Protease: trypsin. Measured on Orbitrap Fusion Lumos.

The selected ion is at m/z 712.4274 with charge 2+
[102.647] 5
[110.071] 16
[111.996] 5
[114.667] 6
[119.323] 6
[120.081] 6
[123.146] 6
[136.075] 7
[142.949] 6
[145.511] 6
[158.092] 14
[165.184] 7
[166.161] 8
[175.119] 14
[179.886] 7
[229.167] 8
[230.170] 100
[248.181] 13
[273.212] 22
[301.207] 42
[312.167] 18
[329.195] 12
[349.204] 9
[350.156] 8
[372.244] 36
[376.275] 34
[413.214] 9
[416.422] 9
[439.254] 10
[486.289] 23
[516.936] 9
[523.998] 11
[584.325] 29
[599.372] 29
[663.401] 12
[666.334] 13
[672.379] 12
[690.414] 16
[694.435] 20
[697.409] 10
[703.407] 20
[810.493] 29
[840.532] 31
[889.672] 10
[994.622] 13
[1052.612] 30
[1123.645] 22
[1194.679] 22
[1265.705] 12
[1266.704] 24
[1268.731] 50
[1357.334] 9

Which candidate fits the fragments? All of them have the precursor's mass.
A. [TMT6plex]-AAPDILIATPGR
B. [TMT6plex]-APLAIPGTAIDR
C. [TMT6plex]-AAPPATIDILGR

Pick A, [TMT6plex]-AAPDILIATPGR. A count of matched b and y ions gives 11 for A, 3 for B and 5 for C.

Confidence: 99%
Ion assignments: 175.12 is y1; 329.20 is y3; 840.53 is y8; 1052.61 is y10; 1123.65 is y11; 301.21 is b1; 372.24 is b2; 584.33 is b4; 697.41 is b5; 810.49 is b6; 994.62 is b8; 158.09 is y1-17; 312.17 is y3-17; 413.21 is y4-17; 273.21 is a1; 439.25 is PDIL internal; 230.17 is cleaved tag